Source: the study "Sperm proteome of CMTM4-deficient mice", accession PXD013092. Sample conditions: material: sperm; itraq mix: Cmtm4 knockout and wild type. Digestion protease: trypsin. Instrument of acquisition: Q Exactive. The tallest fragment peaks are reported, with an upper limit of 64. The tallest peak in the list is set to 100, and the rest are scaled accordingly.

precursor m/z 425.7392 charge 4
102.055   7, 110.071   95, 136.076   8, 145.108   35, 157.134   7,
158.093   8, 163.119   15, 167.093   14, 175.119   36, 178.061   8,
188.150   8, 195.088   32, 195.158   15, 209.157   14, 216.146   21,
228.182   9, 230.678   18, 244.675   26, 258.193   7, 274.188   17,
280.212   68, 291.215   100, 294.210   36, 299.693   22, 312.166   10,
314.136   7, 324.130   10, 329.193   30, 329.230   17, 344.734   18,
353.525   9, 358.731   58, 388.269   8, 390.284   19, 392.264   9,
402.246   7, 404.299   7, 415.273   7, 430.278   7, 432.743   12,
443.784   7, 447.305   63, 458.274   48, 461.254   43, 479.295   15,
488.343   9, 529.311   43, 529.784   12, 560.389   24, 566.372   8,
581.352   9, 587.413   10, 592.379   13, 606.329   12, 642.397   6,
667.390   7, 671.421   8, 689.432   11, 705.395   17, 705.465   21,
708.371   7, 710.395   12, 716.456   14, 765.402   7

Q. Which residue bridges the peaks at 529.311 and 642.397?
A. They sit 113.086 apart, and that matches leucine or isoleucine (L/I) (residue mass 113.084).

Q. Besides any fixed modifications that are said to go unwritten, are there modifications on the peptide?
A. Yes. What should be reported: an iTRAQ 4-plex tag on the N-terminus.

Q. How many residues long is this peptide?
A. A total of 14 residues.

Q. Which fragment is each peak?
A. immonium E = 102.055, immonium H = 110.071, tag ion = 145.108, y1-NH3+ = 158.093, y1+ = 175.119, a1+ = 188.150, b1+ = 216.146, y5++ = 299.693, y3-NH3+ = 312.166, internal GHE = 324.130, y3+ = 329.193, b2+ = 329.230, y9+++ = 353.525, a3+ = 430.278, y7++ = 432.743, b3+ = 458.274, y8++ = 461.254, b4+ = 529.311, y9++ = 529.784, y5-NH3+ = 581.352, b5+ = 642.397, y6-NH3+ = 710.395

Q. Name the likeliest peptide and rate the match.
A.
1. [+144.1021]-AIEALHGHELRPGR	0.90

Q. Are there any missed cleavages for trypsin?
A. No missed sites.

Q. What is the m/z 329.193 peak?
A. m/z 329.193 is y3+: the last 3 residues (PGR), charge 1+.

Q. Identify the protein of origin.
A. RNA-binding protein 14 (Rbm14, Q8C2Q3), residues 51 to 64; the same sequence is also encoded elsewhere (other genes: 1).

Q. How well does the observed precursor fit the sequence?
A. The calculated m/z equals 425.7423; accordingly, the error equals -7.2 ppm.